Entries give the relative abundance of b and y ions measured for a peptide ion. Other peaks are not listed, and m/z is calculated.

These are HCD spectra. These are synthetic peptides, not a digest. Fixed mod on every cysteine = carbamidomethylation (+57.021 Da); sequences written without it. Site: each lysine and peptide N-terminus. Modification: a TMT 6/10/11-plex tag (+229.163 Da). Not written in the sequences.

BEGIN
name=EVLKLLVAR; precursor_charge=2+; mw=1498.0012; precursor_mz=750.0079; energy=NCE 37
m/z        Relative   label
================================
175.119    10000      y1
246.156    1400       y2
359.213    4299       b1
458.281    3101       b2
464.815    1300       b4++
521.371    3101       y7++
570.905    3701       y8++
571.393    3401       y5
577.899    9302       b6++
627.433    8198       b7++
662.952    5098       b8++
928.623    4900       b4
1041.707   8301       b5
1140.803   5200       y8
1154.791   3301       b6
1253.860   3601       b7
1324.897   8301       b8
END

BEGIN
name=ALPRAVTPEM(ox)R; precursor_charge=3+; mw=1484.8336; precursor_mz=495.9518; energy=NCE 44
m/z        Relative   label
================================
175.119    6089       y1
274.628    290        y4++
301.207    5361       b1
322.154    724        y2
334.226    4639       b4++
369.745    870        b5++
414.291    10000      b2
419.279    1594       b6++
469.803    4927       b7++
511.344    145        b3
518.329    435        b8++
548.250    290        y4
582.851    3914       b9++
938.598    145        b7
END

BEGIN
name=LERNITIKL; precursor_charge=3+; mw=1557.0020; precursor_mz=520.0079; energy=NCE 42
m/z        Relative   label
================================
132.102    1754       y1
314.703    4211       b3++
343.254    2632       b1
371.724    2632       b4++
428.266    1228       b5++
472.297    3684       b2
478.790    2456       b6++
489.360    10000      y2
535.332    877        b7++
543.863    2280       y7++
602.444    4912       y3
608.385    877        y8++
703.492    6665       y4
816.576    1053       y5
930.619    1228       y6
1069.657   877        b7
END

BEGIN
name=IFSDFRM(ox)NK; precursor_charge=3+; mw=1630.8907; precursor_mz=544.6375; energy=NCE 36
m/z        Relative   label
================================
343.254    1364       b1
376.276    606        y1
470.765    3181       y5++
490.323    1666       b2
498.279    454        b6++
577.355    454        b3
637.354    152        y3
692.382    10000      b4
839.450    303        b5
END

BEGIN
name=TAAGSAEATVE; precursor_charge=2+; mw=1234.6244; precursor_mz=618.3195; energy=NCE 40
m/z        Relative   label
================================
148.060    2600       y1
247.129    2100       y2
331.218    900        b1
402.255    1200       b2
473.292    2700       b3
530.314    2400       b4
617.346    8198       b5
688.383    10000      b6
817.425    8398       b7
888.462    3401       b8
989.510    700        b9
END

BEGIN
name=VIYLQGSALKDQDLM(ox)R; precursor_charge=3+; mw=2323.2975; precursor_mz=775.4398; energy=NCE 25
m/z        Relative   label
================================
175.119    1200       y1
329.239    2400       b1
435.238    5098       y3
442.323    1400       b2
550.265    300        y4
575.808    400        y7++
605.386    1100       b3
632.350    300        y8++
678.324    3799       y5
718.470    1000       b4
739.895    600        y11++
766.484    2100       b10++
793.351    400        y6
803.925    800        y12++
823.998    8901       b11++
846.529    600        b5
860.467    700        y13++
888.027    600        b12++
941.998    1300       y14++
945.540    10000      b13++
990.582    300        b7
998.540    2600       y15++
1002.083   700        b14++
1061.619   500        b8
1075.600   1899       b15++
END

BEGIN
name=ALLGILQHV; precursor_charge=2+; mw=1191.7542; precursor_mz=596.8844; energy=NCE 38
m/z        Relative   label
================================
255.145    10000      y2
301.207    1500       b1
383.204    400        y3
414.291    2200       b2
496.288    300        y4
527.375    2000       b3
538.345    600        b8++
584.397    6499       b4
697.481    7002       b5
810.565    3899       b6
938.624    2600       b7
END